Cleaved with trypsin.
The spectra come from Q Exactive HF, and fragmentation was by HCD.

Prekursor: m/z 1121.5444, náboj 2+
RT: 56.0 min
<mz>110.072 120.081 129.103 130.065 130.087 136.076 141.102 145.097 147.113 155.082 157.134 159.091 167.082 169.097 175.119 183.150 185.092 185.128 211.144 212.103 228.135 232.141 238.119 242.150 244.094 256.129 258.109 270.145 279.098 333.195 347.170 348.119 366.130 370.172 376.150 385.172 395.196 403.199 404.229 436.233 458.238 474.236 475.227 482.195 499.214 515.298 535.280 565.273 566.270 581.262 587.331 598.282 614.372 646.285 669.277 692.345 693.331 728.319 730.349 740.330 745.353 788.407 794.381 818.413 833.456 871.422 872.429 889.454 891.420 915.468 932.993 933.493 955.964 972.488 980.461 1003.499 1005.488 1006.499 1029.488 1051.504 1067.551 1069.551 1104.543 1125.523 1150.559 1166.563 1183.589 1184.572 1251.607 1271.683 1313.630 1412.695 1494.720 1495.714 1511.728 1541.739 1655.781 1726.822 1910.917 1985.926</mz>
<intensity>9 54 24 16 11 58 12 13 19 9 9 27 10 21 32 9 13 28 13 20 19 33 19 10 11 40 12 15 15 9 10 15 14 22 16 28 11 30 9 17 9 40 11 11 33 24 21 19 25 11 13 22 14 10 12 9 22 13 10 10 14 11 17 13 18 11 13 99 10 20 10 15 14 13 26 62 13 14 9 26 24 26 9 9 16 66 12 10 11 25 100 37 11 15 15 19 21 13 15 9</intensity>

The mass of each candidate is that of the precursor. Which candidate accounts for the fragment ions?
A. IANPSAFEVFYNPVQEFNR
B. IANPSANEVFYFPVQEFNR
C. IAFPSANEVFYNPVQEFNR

C

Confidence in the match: 0.90
Labelled peaks:
imm F	120.08
imm Y	136.08
a2+	157.13
y1+	175.12
b2+	185.13
int(PSA-H2O)	238.12
int(PSA)	256.13
int(PSAN)	370.17
int(AFPS)	403.20
y3+	436.23
int(YNPV)	474.24
int(PSANE)	499.21
y4+	565.27
int(PSANEV)	598.28
y5+	693.33
y7-NH3+	872.43
y7+	889.45
y16++	955.96
y8+	1003.50
y17++	1029.49
y9+	1166.56
y10+	1313.63
y11+	1412.70
y12+	1541.74
y13+	1655.78
y14+	1726.82
y16+	1910.92